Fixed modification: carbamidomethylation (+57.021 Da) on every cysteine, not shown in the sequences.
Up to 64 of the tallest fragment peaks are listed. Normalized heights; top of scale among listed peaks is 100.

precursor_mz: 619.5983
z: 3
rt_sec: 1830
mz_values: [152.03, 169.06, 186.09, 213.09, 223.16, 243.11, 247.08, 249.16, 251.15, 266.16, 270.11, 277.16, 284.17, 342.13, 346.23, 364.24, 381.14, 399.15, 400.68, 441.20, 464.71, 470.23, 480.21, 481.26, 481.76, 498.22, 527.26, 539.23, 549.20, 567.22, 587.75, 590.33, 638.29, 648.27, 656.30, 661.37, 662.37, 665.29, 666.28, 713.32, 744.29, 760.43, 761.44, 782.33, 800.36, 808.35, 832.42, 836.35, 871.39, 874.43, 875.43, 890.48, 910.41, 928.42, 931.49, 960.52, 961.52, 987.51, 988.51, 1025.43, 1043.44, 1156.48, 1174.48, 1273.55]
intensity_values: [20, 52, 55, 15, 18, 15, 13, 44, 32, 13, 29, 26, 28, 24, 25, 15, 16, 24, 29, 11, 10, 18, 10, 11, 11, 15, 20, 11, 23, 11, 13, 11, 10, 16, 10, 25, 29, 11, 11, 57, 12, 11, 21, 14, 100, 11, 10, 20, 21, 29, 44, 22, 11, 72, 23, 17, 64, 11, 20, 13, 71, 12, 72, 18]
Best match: GQGPDEVMDGASGENEHK (99%)
Modified residues: none; Precursor error: +4.7 ppm; Backbone bonds with an ion: 12 of 17; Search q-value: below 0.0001; Source protein: Inositol 1,4,5-trisphosphate receptor (ITPR1, A0A6J2CFP8); Taxon: Zalophus californianus; Precursor neutral mass: 1855.773 Da
Peak identities:
284.17 y2 +HK
527.26 y4 +NE
656.30 y5 +E
713.32 y6 +G
800.36 y7 +S
400.68 y7++
871.39 y8 +A
928.42 y9 +G
464.71 y9++
1043.44 y10 +D
1174.48 y11 +M
587.75 y11++
1273.55 y12 +V
836.35 y16++
186.09 b2 +GQ
243.11 b3 +G
266.16 y2-H2O
910.41 y9-H2O
1025.43 y10-H2O
1156.48 y11-H2O
169.06 b2-NH3
665.29 b7-H2O
213.09 int(PD)
247.08 int(MD)
270.11 int(GPD)
342.13 int(PDE)
399.15 int(GPDE)
441.20 int(PDEV)
Likely co-fragmented peptide: YLAEVATGEKR [z=2] - b2 277.16, y5 590.33, y6 661.37, y7 760.43, y9 960.52

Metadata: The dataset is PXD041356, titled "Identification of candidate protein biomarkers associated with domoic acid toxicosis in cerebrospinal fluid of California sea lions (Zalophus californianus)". The material is from Zalophus californianus. Proteins were cut into peptides with trypsin. The peptides were measured on Orbitrap Fusion Lumos.